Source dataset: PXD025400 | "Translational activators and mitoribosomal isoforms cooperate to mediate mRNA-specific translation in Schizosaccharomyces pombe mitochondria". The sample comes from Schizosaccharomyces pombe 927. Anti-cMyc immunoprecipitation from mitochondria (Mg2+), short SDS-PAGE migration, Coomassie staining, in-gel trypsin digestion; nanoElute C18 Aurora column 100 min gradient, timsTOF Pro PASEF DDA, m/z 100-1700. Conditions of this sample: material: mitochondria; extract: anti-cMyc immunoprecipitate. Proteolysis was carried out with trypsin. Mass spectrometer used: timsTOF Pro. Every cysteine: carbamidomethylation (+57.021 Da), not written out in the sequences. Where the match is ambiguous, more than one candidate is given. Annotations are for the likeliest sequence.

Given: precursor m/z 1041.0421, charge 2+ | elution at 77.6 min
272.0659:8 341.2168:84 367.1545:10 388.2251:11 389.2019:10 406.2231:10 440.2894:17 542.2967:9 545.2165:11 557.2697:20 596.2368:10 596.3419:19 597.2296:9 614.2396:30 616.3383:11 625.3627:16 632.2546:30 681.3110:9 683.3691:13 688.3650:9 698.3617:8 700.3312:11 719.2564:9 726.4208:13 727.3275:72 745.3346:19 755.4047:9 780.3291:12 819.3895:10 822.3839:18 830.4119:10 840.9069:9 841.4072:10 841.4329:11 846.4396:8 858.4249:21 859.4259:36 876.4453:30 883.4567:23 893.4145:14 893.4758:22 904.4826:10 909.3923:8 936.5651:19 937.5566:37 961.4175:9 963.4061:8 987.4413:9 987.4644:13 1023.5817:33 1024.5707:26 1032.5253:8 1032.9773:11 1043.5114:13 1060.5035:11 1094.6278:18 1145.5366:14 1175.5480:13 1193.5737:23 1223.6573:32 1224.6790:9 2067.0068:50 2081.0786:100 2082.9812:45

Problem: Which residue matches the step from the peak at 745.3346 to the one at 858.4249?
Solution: The separation is 113.0903, consistent with leucine or isoleucine (L/I) at residue mass 113.0841.

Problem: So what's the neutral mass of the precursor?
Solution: Multiplying (m/z − 1.00728) by 2 gives a neutral mass of 2080.070 Da.

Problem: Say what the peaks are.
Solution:
341.2168  y3
440.2894  y4
625.3627  y6
726.4208  y7
936.5651  y9
1023.5817  y10
1094.6278  y11
1223.6573  y12
545.2165  b5
632.2546  b6
745.3346  b7
858.4249  b8
987.4644  b9
1145.5366  b11
614.2396  b6-H2O
727.3275  b7-H2O
841.4072  b8-NH3
1032.5253  precursor-NH3(2+)
2081.0786  precursor
596.3419  internal-PLTGQV

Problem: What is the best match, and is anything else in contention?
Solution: NEVDSSLIEASPLTGQVPPK
Certainty: 99%
Other candidates: none found

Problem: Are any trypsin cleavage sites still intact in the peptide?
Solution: There are none.